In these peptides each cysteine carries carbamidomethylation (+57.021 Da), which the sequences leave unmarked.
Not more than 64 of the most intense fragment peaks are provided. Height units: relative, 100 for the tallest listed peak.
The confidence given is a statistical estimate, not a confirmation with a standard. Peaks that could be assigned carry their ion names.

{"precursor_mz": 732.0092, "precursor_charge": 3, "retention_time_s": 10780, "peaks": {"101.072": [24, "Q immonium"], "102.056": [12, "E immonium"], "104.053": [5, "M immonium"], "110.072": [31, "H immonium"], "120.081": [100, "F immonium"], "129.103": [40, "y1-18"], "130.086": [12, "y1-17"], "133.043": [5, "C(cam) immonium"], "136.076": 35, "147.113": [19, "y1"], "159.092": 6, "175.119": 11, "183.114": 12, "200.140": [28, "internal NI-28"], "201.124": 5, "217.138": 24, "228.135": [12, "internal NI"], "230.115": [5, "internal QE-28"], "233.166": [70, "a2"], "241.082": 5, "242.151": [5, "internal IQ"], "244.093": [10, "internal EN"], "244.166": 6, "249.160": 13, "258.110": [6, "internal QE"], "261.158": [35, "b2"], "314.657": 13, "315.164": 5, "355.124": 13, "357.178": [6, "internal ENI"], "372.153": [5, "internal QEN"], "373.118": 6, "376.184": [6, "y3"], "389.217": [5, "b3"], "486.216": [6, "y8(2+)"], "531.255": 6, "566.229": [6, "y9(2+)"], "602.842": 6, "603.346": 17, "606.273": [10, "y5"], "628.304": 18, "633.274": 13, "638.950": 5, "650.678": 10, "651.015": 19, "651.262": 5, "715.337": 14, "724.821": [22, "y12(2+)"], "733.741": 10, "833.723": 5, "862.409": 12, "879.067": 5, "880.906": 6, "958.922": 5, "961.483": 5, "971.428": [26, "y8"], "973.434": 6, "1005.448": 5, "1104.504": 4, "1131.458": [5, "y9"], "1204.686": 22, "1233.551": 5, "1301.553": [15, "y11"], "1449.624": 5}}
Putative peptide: FIQENIFGICPHMTEDNK isolated at M+1 (prob. 85%)
Mods: only the fixed ones
Calculated mass: 2192.0031 Da
Protein match: Protein disulfide-isomerase A3 (PDIA3, P30101)
Location: 235-252
Precursor neutral mass: 2193.006 Da (M+1 peak)

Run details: Organism(s): Homo sapiens. Sample conditions: material: cells; extract: HLA class I bound peptides (immunoprecipitation); fraction: SCX fraction 3. Peptide fragmentation: HCD.